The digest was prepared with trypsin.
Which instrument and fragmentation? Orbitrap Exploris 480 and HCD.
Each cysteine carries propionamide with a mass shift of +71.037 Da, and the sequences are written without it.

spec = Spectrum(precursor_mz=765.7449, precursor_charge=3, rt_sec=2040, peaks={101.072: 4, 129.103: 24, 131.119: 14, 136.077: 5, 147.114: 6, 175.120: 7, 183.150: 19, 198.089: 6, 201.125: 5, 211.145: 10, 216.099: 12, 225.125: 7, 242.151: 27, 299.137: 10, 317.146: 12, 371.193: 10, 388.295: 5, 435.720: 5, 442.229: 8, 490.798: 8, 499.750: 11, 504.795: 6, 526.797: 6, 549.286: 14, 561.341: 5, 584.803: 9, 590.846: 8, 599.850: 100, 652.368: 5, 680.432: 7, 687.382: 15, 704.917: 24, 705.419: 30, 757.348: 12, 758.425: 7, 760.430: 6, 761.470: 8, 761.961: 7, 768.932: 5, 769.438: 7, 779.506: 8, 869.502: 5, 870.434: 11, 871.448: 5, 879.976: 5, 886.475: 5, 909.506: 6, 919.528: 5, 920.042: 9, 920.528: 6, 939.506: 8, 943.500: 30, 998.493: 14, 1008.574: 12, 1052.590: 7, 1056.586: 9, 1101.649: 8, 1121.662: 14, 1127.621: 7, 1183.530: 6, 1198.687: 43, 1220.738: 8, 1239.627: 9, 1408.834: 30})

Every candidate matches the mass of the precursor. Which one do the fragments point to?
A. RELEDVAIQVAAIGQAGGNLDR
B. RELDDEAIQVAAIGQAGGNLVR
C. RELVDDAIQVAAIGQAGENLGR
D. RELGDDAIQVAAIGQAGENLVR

Candidate D. Tally of matched b and y ions: 1 for A, 2 for B, 1 for C and 15 for D.

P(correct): 99%
Identified fragments:
943.500 y9
687.382 y6
998.493 b9
549.286 b10^2
757.348 b7
870.434 b8
499.750 b9^2
1056.586 y10
1239.627 b12
584.803 b11^2
758.425 y7
1127.621 y11
175.120 y1
886.475 y8
435.720 b8^2
101.072 imm Q
Further peaks fit a co-eluting peptide: LQEAPIKEVLVTNTIPIPPEKMIDKIK/4 at m/z 765.20, with y1 147.114, b2 242.151, b3 371.193, y3 388.295, b4 442.229, b6 652.368, b8 909.506, b9 1008.574, b10 1121.662, y10 1198.687, y12 1408.834